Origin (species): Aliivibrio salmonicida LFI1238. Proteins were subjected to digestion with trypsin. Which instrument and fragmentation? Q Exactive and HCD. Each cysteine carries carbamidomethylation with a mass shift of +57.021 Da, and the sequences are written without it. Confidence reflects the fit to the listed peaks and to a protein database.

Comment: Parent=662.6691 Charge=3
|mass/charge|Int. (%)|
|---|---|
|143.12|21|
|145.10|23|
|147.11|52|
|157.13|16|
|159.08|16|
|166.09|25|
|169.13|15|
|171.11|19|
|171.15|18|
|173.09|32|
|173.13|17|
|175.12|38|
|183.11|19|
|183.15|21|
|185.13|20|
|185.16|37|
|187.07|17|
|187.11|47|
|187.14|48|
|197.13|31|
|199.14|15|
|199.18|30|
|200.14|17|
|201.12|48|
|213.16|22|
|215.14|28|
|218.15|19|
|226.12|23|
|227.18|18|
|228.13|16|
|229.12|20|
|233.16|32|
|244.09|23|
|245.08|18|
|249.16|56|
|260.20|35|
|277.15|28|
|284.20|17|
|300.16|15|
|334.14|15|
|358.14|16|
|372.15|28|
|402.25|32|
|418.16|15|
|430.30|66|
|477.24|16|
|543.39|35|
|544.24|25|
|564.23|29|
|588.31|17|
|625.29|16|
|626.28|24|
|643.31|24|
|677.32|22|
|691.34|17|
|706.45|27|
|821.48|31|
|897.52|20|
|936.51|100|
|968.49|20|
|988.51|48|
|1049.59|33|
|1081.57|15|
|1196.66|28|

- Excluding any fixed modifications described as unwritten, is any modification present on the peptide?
  Yes, the peptide has oxidation on M7.

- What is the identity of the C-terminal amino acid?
  K, lysine.

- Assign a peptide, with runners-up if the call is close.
  ATNEQVM[Oxidation]FLDDYIGLIK (99%)

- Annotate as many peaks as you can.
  {"a2": 145.10, "y1": 147.11, "b2": 173.09, "y3^2+": 187.14, "y2": 260.20, "int. IGL": 284.20, "int. NEQ": 372.15, "y4": 430.30, "y5": 543.39, "b5": 544.24, "b6-H2O": 625.29, "b6-NH3": 626.28, "b6": 643.31, "y6": 706.45, "y7": 821.48, "y8": 936.51, "y9": 1049.59, "y10": 1196.66}

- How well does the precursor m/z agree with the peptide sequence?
  The m/z should be 662.6678 in theory, so the error is +2.0 ppm.

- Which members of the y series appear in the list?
  y1, y2, y3, y4, y5, y6, y7, y8, y9 and y10.

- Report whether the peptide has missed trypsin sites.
  It has none.